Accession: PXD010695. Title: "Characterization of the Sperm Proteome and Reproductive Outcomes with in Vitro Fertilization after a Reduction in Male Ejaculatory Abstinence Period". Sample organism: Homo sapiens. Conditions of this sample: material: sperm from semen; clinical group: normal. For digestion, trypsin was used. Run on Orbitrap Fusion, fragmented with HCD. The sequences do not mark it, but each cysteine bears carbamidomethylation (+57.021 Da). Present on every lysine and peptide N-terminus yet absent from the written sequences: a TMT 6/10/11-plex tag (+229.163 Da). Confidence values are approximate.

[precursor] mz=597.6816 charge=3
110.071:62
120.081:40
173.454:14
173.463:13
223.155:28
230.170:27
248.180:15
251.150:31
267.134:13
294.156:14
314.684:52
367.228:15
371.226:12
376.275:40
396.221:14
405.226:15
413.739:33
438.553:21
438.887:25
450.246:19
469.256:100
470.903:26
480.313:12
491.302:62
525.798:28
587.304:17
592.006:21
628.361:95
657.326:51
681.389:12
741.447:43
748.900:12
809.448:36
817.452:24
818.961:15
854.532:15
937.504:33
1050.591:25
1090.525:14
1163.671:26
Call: HLGGSQQLLHN(deam)K (confidence 0.99)
Modifications: deamidation on N11
Formula: C73[13C]8H133N21[15N]2O22
Matched intensity: 69%
Organism: Homo sapiens
Neutral mass: 1790.023 Da
Fragment assignments: 110.071 (imm(H)), 223.155 (int(LH-CO)), 230.170 (intact tag), 251.150 (int(LH)), 314.684 (y3^2), 367.228 (b1), 371.226 (y4^2), 376.275 (y1), 396.221 (b6-H2O^2), 405.226 (b6^2), 469.256 (b7^2), 480.313 (b2), 491.302 (y2), 525.798 (b8^2), 592.006 (parent-NH3^3), 628.361 (y3), 681.389 (b5), 741.447 (y4), 809.448 (b6), 854.532 (y5), 937.504 (b7), 1050.591 (b8), 1163.671 (b9)